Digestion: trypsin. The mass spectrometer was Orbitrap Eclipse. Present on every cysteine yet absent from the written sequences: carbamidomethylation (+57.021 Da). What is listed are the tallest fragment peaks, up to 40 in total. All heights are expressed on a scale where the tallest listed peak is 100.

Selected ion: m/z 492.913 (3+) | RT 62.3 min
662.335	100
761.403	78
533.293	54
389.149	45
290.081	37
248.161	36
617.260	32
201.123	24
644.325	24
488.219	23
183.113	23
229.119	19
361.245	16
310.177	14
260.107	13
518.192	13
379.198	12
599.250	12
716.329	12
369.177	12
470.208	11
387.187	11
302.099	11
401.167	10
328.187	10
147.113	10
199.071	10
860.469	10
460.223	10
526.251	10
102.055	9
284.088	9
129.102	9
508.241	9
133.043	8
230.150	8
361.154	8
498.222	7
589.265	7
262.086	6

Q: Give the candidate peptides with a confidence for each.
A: EVVCEVVEGDITK
Conf.: near certain

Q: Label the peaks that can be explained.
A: 102.055 = a1, 129.102 = y1-H2O, 133.043 = immonium C(cam), 147.113 = y1, 201.123 = a2, 229.119 = b2, 230.150 = y2-H2O, 248.161 = y2, 260.107 = int(VC), 262.086 = int(CE-CO), 284.088 = int(EGD-H2O), 290.081 = int(CE), 302.099 = int(EGD), 310.177 = b3-H2O, 328.187 = b3, 361.245 = y3, 387.187 = int(GDIT), 389.149 = int(VCE), 401.167 = int(VEGD), 460.223 = a4, 470.208 = b4-H2O, 488.219 = b4, 533.293 = y5, 589.265 = a5, 599.250 = b5-H2O, 617.260 = b5, 644.325 = y6-H2O, 662.335 = y6, 716.329 = b6, 761.403 = y7, 860.469 = y8

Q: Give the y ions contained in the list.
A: y1, y2, y3, y5, y6, y7 and y8.

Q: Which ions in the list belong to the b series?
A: b2, b3, b4, b5 and b6.

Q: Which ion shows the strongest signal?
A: The peak at m/z 662.335 is assigned to y6, which represents the last 6 residues (EGDITK), charge 1+.